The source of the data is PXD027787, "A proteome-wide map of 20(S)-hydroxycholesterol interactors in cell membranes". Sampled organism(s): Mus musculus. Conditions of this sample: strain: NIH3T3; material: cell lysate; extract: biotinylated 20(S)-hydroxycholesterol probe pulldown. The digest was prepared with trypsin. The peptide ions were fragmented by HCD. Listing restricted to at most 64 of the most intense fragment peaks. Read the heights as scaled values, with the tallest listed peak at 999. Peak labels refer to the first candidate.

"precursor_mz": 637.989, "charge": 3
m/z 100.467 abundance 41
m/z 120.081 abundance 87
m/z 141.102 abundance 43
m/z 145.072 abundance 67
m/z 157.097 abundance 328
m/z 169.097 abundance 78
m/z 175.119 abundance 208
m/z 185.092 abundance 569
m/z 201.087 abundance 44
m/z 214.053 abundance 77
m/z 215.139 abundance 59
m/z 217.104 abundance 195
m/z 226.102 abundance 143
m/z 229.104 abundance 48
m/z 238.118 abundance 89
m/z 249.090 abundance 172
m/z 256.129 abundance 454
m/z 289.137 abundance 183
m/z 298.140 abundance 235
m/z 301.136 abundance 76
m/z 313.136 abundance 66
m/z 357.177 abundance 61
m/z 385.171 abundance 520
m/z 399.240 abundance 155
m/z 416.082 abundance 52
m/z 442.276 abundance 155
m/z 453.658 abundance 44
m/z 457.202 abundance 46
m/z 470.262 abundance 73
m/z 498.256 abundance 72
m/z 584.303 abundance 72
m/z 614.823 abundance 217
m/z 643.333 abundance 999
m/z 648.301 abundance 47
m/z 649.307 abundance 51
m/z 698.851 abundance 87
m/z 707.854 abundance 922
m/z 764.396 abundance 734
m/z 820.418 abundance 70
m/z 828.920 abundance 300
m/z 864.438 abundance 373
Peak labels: 175.119 -> y1+ +R, 442.276 -> y4+ +PVA, 399.240 -> y8++, 614.823 -> y13++, 643.333 -> y14++ +G, 707.854 -> y15++ +E, 764.396 -> y16++ +L, 828.920 -> y17++ +E, 864.438 -> y18++ +A, 185.092 -> b2+ +SP, 256.129 -> b3+ +A, 385.171 -> b4+ +E, 498.256 -> b5+ +L, 698.851 -> y15-H2O++, 238.118 -> b3-H2O+, 157.097 -> a2+, 357.177 -> a4+, 470.262 -> a5+, 141.102 -> int PA-CO, 169.097 -> int PA, 201.087 -> int AE, 298.140 -> int PAE
Sequences that fit: {"SPAELEGGSASEGAARPVAR": "90%"}
Mods: none | Calculated monoisotopic mass: 1910.9446 Da | Matched intensity: 81% | Bonds covered: 9 of 19 | Observed mass: 1910.945 Da